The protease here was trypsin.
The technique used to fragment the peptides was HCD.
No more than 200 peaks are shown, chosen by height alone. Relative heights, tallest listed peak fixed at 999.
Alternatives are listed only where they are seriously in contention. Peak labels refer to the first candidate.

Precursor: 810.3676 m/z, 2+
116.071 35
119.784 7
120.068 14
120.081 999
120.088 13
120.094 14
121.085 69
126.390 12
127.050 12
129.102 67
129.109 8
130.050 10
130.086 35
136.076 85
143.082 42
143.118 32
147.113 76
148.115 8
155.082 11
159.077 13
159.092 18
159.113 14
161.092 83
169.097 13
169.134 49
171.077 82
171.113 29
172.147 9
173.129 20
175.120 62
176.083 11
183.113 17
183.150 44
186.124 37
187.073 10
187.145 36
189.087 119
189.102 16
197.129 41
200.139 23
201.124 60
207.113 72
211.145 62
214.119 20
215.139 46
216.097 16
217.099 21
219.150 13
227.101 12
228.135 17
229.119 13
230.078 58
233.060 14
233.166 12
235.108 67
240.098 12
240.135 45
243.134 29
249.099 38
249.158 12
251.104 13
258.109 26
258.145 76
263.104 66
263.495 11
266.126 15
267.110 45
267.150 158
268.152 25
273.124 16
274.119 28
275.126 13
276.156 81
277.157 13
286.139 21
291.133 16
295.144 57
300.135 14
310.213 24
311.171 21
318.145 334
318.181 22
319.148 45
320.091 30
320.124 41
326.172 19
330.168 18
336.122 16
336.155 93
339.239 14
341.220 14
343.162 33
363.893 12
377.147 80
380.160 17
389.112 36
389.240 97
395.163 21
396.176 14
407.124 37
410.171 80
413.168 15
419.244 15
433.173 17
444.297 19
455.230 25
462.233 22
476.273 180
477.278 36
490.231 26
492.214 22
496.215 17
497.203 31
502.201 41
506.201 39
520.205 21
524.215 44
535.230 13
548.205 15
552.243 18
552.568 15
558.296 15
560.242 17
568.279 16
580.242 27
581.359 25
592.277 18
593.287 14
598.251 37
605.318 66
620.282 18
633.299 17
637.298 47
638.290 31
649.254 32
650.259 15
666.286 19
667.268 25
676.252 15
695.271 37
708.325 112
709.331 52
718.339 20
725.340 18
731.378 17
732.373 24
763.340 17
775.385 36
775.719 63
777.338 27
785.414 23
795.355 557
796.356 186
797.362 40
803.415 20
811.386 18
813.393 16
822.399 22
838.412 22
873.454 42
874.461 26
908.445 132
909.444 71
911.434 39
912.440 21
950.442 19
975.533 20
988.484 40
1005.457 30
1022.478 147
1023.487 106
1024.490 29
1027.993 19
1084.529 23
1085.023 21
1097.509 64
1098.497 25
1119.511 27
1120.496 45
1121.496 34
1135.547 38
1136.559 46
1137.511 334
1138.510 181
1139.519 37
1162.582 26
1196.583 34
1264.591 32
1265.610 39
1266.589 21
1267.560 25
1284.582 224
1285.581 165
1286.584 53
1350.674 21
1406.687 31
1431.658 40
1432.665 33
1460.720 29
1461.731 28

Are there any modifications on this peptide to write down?
Modifications to report: none.

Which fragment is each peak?
120.08: imm(F), 121.09: imm(F) iso1, 129.10: y1-H2O, 130.09: y1-NH3, 147.11: y1, 148.12: y1 iso1, 161.09: a2, 171.08: b2-H2O, 173.13: int(IS-CO), 183.11: int(IS-H2O), 189.09: b2, 200.14: int(NI-CO), 201.12: int(IS), 207.11: int(SF-CO), 215.14: int(LE-CO), 217.10: int(SF-H2O), 228.14: int(NI), 230.08: int(DN), 233.06: int(CE), 235.11: int(SF), 243.13: int(LE), 258.15: y2-H2O, 263.10: int(FD), 267.15: int(FF-CO), 268.15: int(FF-CO) iso1, 276.16: y2, 277.16: y2 iso1, 295.14: int(FF), 318.15: b3-H2O, 319.15: b3-H2O iso1, 320.09: int(SCE), 330.17: int(ESL), 336.16: b3, 343.16: int(DNI), 377.15: int(FDN), 389.24: y3, 407.12: int(SCES), 410.17: int(FFD), 433.17: int(ISCE), 476.27: y4, 477.28: y4 iso1, 490.23: int(FDNI), 497.20: int(SFFD), 524.22: int(FFDN), 580.24: b5-H2O, 598.25: b5, 605.32: y5, 695.27: b6-NH3, 708.33: y6, 709.33: y6 iso1, 795.36: y7, 796.36: y7 iso1, 797.36: y7 iso2, 908.45: y8, 909.44: y8 iso1, 1005.46: y9-NH3, 1022.48: y9, 1023.49: y9 iso1, 1024.49: y9 iso2, 1137.51: y10, 1138.51: y10 iso1, 1139.52: y10 iso2, 1267.56: y11-NH3, 1284.58: y11, 1285.58: y11 iso1, 1286.58: y11 iso2, 1431.66: y12, 1432.67: y12 iso1

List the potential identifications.
TSFFDNISCESLEK [high]

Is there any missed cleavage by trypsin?
Missed cleavages: none.

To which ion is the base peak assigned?
The ion imm(F) accounts for m/z 120.081: the immonium ion of phenylalanine.

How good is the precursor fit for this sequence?
Error in ppm: +1.3 (calculated m/z 810.3665).

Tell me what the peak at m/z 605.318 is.
The ion y5 gives the peak at m/z 605.318; it corresponds to the last 5 residues (ESLEK), charge 1+.